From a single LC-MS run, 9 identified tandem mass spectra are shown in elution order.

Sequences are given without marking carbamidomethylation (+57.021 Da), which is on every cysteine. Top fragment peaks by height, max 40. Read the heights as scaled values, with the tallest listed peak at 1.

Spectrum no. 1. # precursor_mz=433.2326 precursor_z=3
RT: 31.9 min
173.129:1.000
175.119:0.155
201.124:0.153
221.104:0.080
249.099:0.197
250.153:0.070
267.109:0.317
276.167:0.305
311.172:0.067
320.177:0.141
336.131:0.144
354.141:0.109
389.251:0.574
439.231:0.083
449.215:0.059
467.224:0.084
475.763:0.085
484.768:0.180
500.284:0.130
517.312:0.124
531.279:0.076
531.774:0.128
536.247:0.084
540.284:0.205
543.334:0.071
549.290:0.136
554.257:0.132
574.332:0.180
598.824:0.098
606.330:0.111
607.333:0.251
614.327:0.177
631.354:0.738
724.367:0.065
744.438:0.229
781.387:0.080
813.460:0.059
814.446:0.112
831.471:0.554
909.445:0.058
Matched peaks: 175.119 y1 +R, 276.167 y2 +T, 389.251 y3 +L, 517.312 y4 +Q, 574.332 y5 +G, 631.354 y6 +G, 744.438 y7 +L, 831.471 y8 +S, 484.768 y9++ +H, 549.290 y10++ +E, 598.824 y11++ +V, 201.124 b2 +TV, 467.224 b4 +EH, 554.257 b5 +S, 724.367 b7 +LG, 781.387 b8 +G, 909.445 b9 +Q, 500.284 y4-NH3, 250.153 y4-H2O++, 614.327 y6-NH3, 813.460 y8-H2O, 814.446 y8-NH3, 475.763 y9-H2O++, 540.284 y10-H2O++, 449.215 b4-H2O, 536.247 b5-H2O, 173.129 a2, 439.231 a4, 249.099 internal EH-H2O, 267.109 internal EH, 336.131 internal EHS-H2O, 354.141 internal EHS
Proposed sequence: TVEHSLGGQLTR
P(correct): 99%
Alternatives: none found
Bond coverage: 11 of 11

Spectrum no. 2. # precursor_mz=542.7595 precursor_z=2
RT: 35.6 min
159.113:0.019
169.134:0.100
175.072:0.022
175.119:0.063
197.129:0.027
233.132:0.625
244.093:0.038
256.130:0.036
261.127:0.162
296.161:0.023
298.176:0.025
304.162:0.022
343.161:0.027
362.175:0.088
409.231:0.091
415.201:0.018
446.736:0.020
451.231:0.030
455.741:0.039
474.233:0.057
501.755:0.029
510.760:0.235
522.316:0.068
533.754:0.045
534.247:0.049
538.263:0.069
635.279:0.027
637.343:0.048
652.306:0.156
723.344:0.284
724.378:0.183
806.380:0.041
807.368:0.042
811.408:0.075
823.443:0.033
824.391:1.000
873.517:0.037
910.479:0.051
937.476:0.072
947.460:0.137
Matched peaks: 175.119 y1 +R, 304.162 y2 +E, 451.231 y3 +F, 538.263 y4 +S, 652.306 y5 +N, 723.344 y6 +A, 824.391 y7 +T, 937.476 y8 +I, 261.127 b2 +M(ox)I, 362.175 b3 +T, 635.279 y5-NH3, 806.380 y7-H2O, 807.368 y7-NH3, 197.129 b2-CH4SO, 298.176 b3-CH4SO, 415.201 b4-H2O, 233.132 a2, 510.760 p-CH4SO++, 533.754 p-H2O++, 534.247 p-NH3++
Proposed sequence: M(ox)ITANSFER
P(correct): 99%
Alternatives: none found
Bond coverage: 8 of 8

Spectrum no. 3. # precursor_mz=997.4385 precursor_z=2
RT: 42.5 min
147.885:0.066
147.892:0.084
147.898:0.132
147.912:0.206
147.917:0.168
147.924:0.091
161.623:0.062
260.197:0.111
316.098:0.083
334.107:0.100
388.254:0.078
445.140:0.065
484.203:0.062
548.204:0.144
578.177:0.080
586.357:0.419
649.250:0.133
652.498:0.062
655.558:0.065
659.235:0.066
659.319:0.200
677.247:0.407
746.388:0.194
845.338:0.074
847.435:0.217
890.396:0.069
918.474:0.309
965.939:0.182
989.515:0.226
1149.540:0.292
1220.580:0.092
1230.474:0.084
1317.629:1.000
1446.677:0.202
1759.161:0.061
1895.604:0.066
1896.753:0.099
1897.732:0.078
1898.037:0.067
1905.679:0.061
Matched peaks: 260.197 y2 +IK, 388.254 y4 +GA, 586.357 y6 +PT, 746.388 y7 +C, 847.435 y8 +T, 918.474 y9 +A, 989.515 y10 +A, 1149.540 y11 +C, 1220.580 y12 +A, 1317.629 y13 +P, 659.319 y13++, 1446.677 y14 +E, 890.396 y17++ +EGM(ox), 548.204 b5, 677.247 b6 +E, 845.338 b8 +PA, 484.203 b5-CH4SO, 659.235 b6-H2O, 1230.474 b12-H2O, 649.250 a6, 316.098 internal EGM(ox)-H2O, 334.107 internal EGM(ox)
Proposed sequence: VDEGM(ox)EPACAATCPTGAIK
P(correct): 99%
Alternatives: none found
Bond coverage: 12 of 18

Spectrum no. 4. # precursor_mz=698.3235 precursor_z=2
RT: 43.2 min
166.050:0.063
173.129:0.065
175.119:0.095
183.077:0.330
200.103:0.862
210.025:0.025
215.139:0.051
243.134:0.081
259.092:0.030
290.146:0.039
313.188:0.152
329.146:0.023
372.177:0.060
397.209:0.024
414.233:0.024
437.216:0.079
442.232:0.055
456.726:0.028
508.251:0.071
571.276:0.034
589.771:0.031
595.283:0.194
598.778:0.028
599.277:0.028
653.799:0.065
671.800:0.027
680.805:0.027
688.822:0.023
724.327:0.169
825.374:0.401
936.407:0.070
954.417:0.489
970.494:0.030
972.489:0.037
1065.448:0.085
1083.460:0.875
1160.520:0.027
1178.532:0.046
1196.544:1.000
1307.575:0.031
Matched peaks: 175.119 y1 +R, 290.146 y2 +D, 437.216 y3 +F, 508.251 y4 +A, 595.283 y5 +S, 724.327 y6 +E, 825.374 y7 +T, 954.417 y8 +E, 1083.460 y9 +E, 1196.544 y10 +I, 598.778 y10++, 200.103 b2 +AQ, 313.188 b3 +I, 442.232 b4 +E, 571.276 b5 +E, 936.407 y8-H2O, 1065.448 y9-H2O, 1178.532 y10-H2O, 589.771 y10-H2O++, 1307.575 y11-NH3, 653.799 y11-H2O++, 183.077 b2-NH3, 414.233 a4, 215.139 internal IE-CO, 243.134 internal IE, 259.092 internal EE, 372.177 internal IEE, 599.277 y10++ isotope
Proposed sequence: AQIEETESAFDR
P(correct): 99%
Alternatives: none found
Bond coverage: 10 of 11

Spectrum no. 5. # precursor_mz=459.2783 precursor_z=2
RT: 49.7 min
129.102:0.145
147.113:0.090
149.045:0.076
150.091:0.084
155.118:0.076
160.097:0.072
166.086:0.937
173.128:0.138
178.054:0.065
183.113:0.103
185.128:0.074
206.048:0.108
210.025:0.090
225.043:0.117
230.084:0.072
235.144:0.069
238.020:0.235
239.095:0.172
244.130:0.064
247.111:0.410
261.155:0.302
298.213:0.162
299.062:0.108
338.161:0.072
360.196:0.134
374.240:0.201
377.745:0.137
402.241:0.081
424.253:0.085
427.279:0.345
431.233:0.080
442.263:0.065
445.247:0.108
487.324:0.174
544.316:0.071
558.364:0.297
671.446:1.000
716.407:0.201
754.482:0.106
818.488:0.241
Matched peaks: 147.113 y1 +K, 261.155 y2 +N, 374.240 y3 +I, 487.324 y4 +L, 558.364 y5 +A, 671.446 y6 +L, 818.488 y7 +M(ox), 247.111 b2 +VM(ox), 360.196 b3 +L, 431.233 b4 +A, 544.316 b5 +L, 129.102 y1-H2O, 244.130 y2-NH3, 754.482 y7-CH4SO, 183.113 b2-CH4SO, 427.279 p-CH4SO++, 185.128 internal LA, 298.213 internal LAL, 445.247 internal M(ox)LAL
Proposed sequence: VM(ox)LALINK
P(correct): 99%
Alternatives: none found
Bond coverage: 7 of 7

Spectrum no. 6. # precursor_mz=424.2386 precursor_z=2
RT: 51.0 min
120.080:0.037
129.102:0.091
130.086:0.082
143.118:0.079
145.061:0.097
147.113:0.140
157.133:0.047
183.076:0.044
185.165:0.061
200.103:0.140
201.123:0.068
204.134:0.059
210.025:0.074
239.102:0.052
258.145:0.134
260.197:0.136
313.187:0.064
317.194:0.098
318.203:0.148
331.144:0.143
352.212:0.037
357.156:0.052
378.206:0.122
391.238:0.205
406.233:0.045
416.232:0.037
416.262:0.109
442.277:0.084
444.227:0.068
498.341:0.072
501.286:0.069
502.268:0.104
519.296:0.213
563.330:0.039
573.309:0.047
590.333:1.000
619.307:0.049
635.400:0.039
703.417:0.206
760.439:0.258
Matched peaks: 147.113 y1 +K, 260.197 y2 +L, 391.238 y3 +M, 519.296 y4 +Q, 590.333 y5 +A, 703.417 y6 +L, 352.212 y6++, 760.439 y7 +G, 145.061 b2 +SG, 258.145 b3 +L, 129.102 y1-H2O, 130.086 y1-NH3, 501.286 y4-H2O, 502.268 y4-NH3, 573.309 y5-NH3, 200.103 internal AQ, 313.187 internal LAQ, 331.144 internal AQM, 444.227 internal LAQM
Proposed sequence: SGLAQMLK
P(correct): 99%
Alternatives: none found
Bond coverage: 7 of 7

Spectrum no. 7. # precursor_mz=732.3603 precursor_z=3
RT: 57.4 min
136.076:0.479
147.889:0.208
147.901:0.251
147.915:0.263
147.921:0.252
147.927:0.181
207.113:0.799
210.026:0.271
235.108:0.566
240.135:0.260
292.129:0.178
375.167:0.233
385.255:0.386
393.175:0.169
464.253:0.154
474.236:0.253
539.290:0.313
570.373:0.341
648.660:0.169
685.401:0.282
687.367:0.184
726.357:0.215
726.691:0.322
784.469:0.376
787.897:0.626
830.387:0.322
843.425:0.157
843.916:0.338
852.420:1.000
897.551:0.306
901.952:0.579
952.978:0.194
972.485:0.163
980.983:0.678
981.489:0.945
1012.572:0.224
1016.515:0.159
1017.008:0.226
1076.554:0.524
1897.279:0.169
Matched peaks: 385.255 y3 +PIR, 570.373 y5 +GK, 685.401 y6 +D, 784.469 y7 +V, 897.551 y8 +I, 787.897 y14++, 852.420 y15++ +E, 901.952 y16++ +V, 980.983 y18++ +GT, 1016.515 y19++ +A, 235.108 b2 +YA, 292.129 b3 +G, 393.175 b4 +T, 375.167 b4-H2O, 474.236 b5-H2O, 207.113 a2, 726.357 p-H2O+++, 726.691 p-NH3+++, 136.076 imm Y, 981.489 y18++ isotope, 1017.008 y19++ isotope
Proposed sequence: YAGTVESDDCSIIVDGKPIR
P(correct): 99%
Alternatives: none found
Bond coverage: 11 of 19

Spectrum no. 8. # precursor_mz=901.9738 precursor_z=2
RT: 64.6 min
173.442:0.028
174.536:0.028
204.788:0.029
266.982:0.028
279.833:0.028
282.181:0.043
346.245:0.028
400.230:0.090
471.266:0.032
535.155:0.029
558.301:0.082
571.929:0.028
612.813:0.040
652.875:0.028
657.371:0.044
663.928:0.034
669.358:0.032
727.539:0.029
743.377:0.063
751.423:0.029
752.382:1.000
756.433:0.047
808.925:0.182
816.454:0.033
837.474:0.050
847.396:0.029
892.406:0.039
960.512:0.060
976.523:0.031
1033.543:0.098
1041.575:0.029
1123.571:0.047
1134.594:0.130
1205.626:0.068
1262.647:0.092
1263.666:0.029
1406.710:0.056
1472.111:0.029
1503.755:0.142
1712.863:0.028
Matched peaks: 400.230 y4, 471.266 y5 +A, 558.301 y6 +S, 657.371 y7 +V, 756.433 y8 +V, 976.523 y10 +GY, 1033.543 y11 +G, 1134.594 y12 +T, 1205.626 y13 +A, 1262.647 y14 +G, 1406.710 y16 +GS, 1503.755 y17 +P, 752.382 y17++, 808.925 y18++ +L, 669.358 b8, 743.377 y17-H2O++, 282.181 b3-H2O
Proposed sequence: VSLPGSGATGGYVVSAPGAR
P(correct): 99%
Alternatives: none found
Bond coverage: 13 of 19

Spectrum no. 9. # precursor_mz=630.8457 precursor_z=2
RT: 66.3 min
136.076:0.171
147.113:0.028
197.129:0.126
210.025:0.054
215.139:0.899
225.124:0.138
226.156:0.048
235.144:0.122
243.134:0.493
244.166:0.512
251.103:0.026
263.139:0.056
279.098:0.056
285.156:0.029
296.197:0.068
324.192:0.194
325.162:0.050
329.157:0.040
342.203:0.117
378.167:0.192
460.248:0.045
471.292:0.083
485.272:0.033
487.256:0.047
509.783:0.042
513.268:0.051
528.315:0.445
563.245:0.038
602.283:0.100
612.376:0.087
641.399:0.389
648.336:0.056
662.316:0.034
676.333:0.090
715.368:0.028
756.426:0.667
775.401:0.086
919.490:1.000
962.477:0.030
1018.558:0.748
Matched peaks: 147.113 y1 +K, 244.166 y2 +P, 471.292 y5 +GGI, 528.315 y6 +G, 641.399 y7 +I, 756.426 y8 +D, 919.490 y9 +Y, 460.248 y9++, 1018.558 y10 +V, 509.783 y10++, 243.134 b2 +EI, 342.203 b3 +V, 226.156 y2-H2O, 225.124 b2-H2O, 324.192 b3-H2O, 487.256 b4-H2O, 602.283 b5-H2O, 715.368 b6-H2O, 215.139 a2, 235.144 internal VY-CO, 251.103 internal YD-CO, 263.139 internal VY, 279.098 internal YD, 285.156 internal IGGG, 378.167 internal VYD, 136.076 imm Y
Proposed sequence: EIVYDIGGGIPK
P(correct): 99%
Alternatives: none found
Bond coverage: 8 of 11

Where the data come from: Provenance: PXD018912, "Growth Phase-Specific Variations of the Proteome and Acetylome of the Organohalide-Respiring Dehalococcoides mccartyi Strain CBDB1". Source species: Dehalococcoides mccartyi CBDB1. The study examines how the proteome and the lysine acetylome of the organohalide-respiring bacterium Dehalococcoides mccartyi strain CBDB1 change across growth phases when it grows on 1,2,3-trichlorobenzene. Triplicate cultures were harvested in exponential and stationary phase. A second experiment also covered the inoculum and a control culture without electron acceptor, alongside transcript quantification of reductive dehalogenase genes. Experimental condition: strain: CBDB1; material: cells; medium: carbonate-buffered synthetic medium with acetate, hydrogen and 1,2,3-trichlorobenzene. Digestion was done with trypsin.